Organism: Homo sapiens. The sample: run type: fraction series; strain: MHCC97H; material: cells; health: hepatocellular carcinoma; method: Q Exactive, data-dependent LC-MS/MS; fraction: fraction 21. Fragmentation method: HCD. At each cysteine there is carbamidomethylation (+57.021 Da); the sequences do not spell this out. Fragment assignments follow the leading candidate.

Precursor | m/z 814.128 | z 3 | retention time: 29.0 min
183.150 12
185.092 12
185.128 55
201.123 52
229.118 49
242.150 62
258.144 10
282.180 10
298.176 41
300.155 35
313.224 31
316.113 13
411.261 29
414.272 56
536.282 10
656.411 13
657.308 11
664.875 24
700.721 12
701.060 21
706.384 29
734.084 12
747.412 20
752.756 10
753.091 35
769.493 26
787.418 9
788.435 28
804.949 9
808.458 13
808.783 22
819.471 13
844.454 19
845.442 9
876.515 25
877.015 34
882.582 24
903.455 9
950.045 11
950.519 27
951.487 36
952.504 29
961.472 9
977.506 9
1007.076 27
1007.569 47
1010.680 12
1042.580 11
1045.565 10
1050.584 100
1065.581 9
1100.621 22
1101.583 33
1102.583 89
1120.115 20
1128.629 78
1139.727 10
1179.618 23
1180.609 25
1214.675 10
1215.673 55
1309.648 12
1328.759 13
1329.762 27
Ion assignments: [(414.272, "y4"), (656.411, "y6 +NK"), (769.493, "y7 +L"), (882.582, "y8 +L"), (1010.680, "y9 +K"), (1139.727, "y10 +E"), (876.515, "y15 2+"), (950.045, "y16 2+ +F"), (1007.076, "y17 2+ +N"), (1050.584, "y18 2+ +S"), (1128.629, "y20 2+ +GV"), (752.756, "y20 3+"), (185.128, "b2 +AL"), (242.150, "b3 +G"), (1120.115, "y20-NH3 2+"), (808.458, "parent-NH3 3+"), (877.015, "y15 2+ 13C"), (1007.569, "y17 2+ 13C")]
Shortlist:
1. ALGVSNFSHFQIEKLLNKPGLK (prob. 99%)
Mods: none | Elemental formula: C113H182N30O30 | Monoisotopic mass: 2439.3638 Da | Matched intensity: 37% | Cleavages seen: 12 of 21 | Protein's organism: Homo sapiens | Observed mass: 2439.362 Da